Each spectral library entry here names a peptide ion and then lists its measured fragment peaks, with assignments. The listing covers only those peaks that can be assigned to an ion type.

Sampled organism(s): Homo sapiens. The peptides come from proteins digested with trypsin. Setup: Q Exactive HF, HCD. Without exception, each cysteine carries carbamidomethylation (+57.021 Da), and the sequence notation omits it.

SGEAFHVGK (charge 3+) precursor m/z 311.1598
- 120.081|100.00 immonium F
- 129.103|51.81 y(1)-H2O
- 130.087|30.44 y(1)-NH3
- 145.061|40.01 b(2)
- 147.113|31.86 y(1)
- 186.124|16.05 y(2)-H2O
- 187.109|9.31 y(2)-NH3
- 204.135|71.97 y(2)
- 220.635|31.37 y(4)++
- 258.109|13.67 int. GEA
- 294.170|20.96 y(5)++
- 303.203|76.71 y(3)
- 329.689|23.62 y(6)++
- 356.172|83.06 int. AFH
- 384.205|28.86 int. FHV
- 385.205|56.01 y(7)-H2O++
- 422.251|6.91 y(4)-H2O
- 440.263|69.43 y(4)
- 455.240|25.88 int. AFHV
- 587.330|40.53 y(5)
- 658.367|53.96 y(6)
Est. probability: 99%

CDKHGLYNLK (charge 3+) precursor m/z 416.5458
- 129.103|100.00 y(1)-H2O
- 130.087|63.04 y(1)-NH3
- 133.043|37.45 a(1)
- 136.076|78.56 immonium Y
- 147.113|53.86 y(1)
- 260.199|23.43 y(2)
- 262.602|12.05 b(4)-NH3++
- 276.066|20.37 b(2)
- 325.700|9.80 y(5)++
- 357.212|11.20 y(3)-NH3
- 374.242|17.76 y(3)
- 391.200|9.77 int. LYN
- 410.876|10.90 p-NH3+++
- 422.739|20.10 y(7)++
- 429.184|9.88 b(7)-NH3++
- 486.206|14.06 b(8)-NH3++
- 494.720|13.88 b(8)++
- 495.219|17.07 b(8)++ isotope
- 523.208|18.53 b(4)-H2O
- 537.306|53.22 y(4)
- 581.215|12.50 b(5)-NH3
- 598.248|11.41 b(5)
- 707.408|34.50 y(6)
- 711.326|8.97 b(6)
- 874.383|13.55 b(7)
Est. probability: 99%

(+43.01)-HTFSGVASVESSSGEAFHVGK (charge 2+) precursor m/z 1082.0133
- 153.078|25.49 a(1)
- 181.073|39.38 b(1)
- 237.135|15.48 int. HV
- 264.110|18.09 b(2)-H2O
- 282.120|43.07 b(2)
- 303.204|26.25 y(3)
- 411.179|15.25 b(3)-H2O
- 429.190|13.31 b(3)
- 440.264|49.32 y(4)
- 498.215|12.26 b(4)-H2O
- 516.222|15.48 b(4)
- 555.231|21.26 b(5)-H2O
- 573.242|22.18 b(5)
- 587.332|25.22 y(5)
- 644.317|19.80 a(6)
- 658.372|25.56 y(6)
- 672.312|36.43 b(6)
- 743.351|29.81 b(7)
- 844.433|14.21 y(8)
- 1018.499|22.51 y(10)
- 1073.500|48.07 p-NH3++
- 1105.530|42.07 y(11)
- 1216.560|15.67 y(12)-H2O
- 1217.542|11.98 y(12)-NH3
- 1234.576|57.28 y(12)
- 1333.637|31.79 y(13)
- 1420.674|70.51 y(14)
- 1491.713|100.00 y(15)
- 1647.805|29.10 y(17)
- 1734.836|35.67 y(18)
- 1881.920|19.82 y(19)
Est. probability: 90%

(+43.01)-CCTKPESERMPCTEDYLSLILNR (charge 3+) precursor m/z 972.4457
- 133.044|4.61 immonium C(cam)
- 175.119|3.25 y(1)
- 176.049|4.61 a(1)
- 204.044|14.59 b(1)
- 212.141|2.72 int. TK-H2O
- 230.151|7.75 int. TK
- 234.092|2.34 int. CT-CO
- 262.086|3.45 int. CT
- 364.076|6.45 b(2)
- 390.182|6.36 int. CTK
- 402.244|2.92 y(3)
- 465.122|2.75 b(3)
- 515.333|2.93 y(4)
- 661.769|2.53 b(10)++
- 715.445|6.02 y(6)
- 817.736|2.54 y(20)+++
- 828.530|4.48 y(7)
- 904.760|4.98 y(22)+++
- 940.972|4.71 y(15)++
- 962.876|3.95 b(15)++
- 966.772|17.11 p-NH3+++
- 991.598|13.11 y(8)
- 1049.011|10.80 y(17)++
- 1106.624|4.38 y(9)
- 1153.055|2.67 y(19)-H2O++
- 1153.545|7.25 y(19)-NH3++
- 1162.067|100.00 y(19)++
- 1226.123|9.42 y(20)++
- 1235.653|2.48 y(10)
- 1276.628|5.66 y(21)++
- 1356.656|4.84 y(22)++
- 1593.807|2.82 y(13)
Est. probability: 90%